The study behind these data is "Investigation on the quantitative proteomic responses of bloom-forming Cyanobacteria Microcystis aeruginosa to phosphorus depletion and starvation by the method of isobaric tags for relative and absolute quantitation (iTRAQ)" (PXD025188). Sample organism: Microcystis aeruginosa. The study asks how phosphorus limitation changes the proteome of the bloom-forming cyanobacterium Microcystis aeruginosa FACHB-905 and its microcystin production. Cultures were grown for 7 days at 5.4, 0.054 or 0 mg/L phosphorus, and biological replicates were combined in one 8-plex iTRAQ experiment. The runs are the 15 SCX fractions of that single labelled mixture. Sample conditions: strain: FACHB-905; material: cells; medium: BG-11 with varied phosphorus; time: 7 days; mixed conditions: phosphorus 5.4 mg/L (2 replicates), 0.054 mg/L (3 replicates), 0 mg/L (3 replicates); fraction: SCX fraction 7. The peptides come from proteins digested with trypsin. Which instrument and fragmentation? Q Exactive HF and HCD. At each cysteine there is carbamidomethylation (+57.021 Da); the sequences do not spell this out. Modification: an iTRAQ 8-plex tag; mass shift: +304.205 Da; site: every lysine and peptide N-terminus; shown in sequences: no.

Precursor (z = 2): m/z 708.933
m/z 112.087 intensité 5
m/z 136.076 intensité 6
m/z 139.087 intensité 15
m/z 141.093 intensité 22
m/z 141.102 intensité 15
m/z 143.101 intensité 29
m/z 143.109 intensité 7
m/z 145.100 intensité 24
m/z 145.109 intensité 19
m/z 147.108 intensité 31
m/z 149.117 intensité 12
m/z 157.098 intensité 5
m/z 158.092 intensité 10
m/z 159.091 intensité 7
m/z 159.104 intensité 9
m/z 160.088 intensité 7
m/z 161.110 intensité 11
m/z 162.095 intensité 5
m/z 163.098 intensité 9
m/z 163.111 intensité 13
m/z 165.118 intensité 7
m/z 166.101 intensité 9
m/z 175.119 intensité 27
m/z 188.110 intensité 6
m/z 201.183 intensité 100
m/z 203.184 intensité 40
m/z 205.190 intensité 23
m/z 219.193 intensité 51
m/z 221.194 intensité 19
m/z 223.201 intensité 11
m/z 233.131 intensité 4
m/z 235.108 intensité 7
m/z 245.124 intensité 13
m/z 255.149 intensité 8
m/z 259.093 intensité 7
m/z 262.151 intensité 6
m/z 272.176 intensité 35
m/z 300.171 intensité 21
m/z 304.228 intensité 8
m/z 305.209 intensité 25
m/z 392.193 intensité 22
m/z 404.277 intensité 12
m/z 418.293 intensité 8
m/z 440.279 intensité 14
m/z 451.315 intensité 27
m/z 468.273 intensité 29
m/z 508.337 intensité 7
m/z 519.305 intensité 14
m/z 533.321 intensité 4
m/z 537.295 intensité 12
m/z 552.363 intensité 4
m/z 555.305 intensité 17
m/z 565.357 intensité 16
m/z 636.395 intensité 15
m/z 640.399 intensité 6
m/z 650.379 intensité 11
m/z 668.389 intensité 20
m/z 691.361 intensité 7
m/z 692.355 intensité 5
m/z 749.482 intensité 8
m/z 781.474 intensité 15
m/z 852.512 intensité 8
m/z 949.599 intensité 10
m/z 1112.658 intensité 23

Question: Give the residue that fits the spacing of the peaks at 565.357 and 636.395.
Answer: The match is alanine (A): gap 71.038, residue mass 71.037.

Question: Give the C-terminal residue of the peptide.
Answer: Lysine (K).

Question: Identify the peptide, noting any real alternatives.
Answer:
- YSLLAGGK, probability 99%

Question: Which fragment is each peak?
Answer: 451.315 = y1, 508.337 = y2, 565.357 = y3, 636.395 = y4, 749.482 = y5, 949.599 = y7, 468.273 = b1, 555.305 = b2, 668.389 = b3, 781.474 = b4, 852.512 = b5, 537.295 = b2-H2O, 650.379 = b3-H2O, 440.279 = a1, 640.399 = a3, 136.076 = imm Y, 305.209 = tag ion

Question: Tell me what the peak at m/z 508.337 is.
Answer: The m/z 508.337 peak is y2, meaning the last 2 residues (GK), charge 1+.

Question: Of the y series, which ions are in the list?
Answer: y1, y2, y3, y4, y5 and y7.